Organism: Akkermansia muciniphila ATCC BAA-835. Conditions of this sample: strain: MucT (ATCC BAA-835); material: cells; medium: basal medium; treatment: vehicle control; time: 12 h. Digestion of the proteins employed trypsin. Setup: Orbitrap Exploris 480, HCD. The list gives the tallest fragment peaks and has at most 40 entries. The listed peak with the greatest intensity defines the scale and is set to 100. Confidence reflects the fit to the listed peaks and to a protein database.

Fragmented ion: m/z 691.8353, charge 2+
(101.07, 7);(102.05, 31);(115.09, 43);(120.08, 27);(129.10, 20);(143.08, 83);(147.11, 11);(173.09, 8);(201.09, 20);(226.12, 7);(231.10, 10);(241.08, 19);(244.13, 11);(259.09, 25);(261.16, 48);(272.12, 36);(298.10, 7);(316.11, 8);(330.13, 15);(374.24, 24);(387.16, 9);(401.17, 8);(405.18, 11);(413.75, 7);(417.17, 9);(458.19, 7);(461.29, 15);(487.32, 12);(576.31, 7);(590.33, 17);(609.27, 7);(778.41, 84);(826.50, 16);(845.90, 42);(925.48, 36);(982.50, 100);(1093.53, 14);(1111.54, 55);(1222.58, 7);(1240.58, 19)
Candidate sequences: {"AAEEGFSTCLINK": "99%"}
Error: +0.9 ppm
Intensity explained: 87%
Backbone bonds with an ion: 10 of 12
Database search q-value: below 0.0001
Species: Akkermansia muciniphila
Stretches of unproven order: S7-T8
Marked peaks:
(101.07, 7) = unknown;(102.05, 31) = imm E;(115.09, 43) = a2+;(120.08, 27) = imm F;(129.10, 20) = y1-H2O+;(143.08, 83) = b2+;(147.11, 11) = y1+;(173.09, 8) = internal-AE-CO;(201.09, 20) = internal-AE;(226.12, 7) = unknown;(231.10, 10) = internal-EE-CO;(241.08, 19) = internal-EE-H2O;(244.13, 11) = a3+;(259.09, 25) = internal-EE;(261.16, 48) = y2+;(272.12, 36) = b3+;(298.10, 7) = internal-EEG-H2O;(316.11, 8) = internal-EEG;(330.13, 15) = internal-AEE;(374.24, 24) = y3+;(387.16, 9) = unknown;(401.17, 8) = b4+;(405.18, 11) = internal-STCL;(413.75, 7) = unknown;(417.17, 9) = unknown;(458.19, 7) = b5+;(461.29, 15) = unknown;(487.32, 12) = y4+;(576.31, 7) = unknown;(590.33, 17) = y5+;(609.27, 7) = unknown;(778.41, 84) = y7+;(826.50, 16) = unknown;(845.90, 42) = unknown;(925.48, 36) = y8+;(982.50, 100) = y9+;(1093.53, 14) = y10-H2O+;(1111.54, 55) = y10+;(1222.58, 7) = y11-H2O+;(1240.58, 19) = y11+